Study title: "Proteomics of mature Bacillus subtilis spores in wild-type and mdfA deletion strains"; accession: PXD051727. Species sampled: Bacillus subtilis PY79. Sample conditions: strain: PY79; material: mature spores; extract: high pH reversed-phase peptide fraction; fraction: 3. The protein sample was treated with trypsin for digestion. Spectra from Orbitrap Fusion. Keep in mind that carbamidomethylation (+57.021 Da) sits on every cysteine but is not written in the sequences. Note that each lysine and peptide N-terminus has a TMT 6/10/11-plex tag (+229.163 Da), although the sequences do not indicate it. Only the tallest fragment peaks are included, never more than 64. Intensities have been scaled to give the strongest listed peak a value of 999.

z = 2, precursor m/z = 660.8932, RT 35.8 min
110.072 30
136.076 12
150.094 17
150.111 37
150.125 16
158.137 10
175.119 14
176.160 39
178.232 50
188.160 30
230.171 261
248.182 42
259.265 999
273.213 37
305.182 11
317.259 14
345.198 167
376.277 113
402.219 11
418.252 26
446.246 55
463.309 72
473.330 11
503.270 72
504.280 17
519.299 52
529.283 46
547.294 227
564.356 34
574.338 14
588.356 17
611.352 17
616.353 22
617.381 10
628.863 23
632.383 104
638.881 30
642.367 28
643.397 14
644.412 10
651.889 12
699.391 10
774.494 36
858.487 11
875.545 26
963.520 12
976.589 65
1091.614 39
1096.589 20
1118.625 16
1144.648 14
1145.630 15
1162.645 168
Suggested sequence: N[+0.9840]TTIPTSK
How sure: very strong, 99%
Other contenders: none
Modified residues: deamidation on N1 | Molecular formula: C52[13C]8H103N11[15N]2O19 | Precursor mass error: +1.2 ppm | Intensity explained: 38% | Bonds covered: 6 of 7 | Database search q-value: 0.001 | Taxon: Bacillus subtilis | Measured neutral mass: 1319.772 Da
Peak labels: 230.171 whole tag, 547.294 b3, 345.198 b1, 376.277 y1, 463.309 y2, 976.589 y7, 446.246 b2, 519.299 a3, 529.283 b3-H2O, 774.494 y5, 564.356 y3, 642.367 b4-H2O, 418.252 a2, 875.545 y6, 643.397 y4-H2O, 651.889 parent-H2O++, 858.487 b6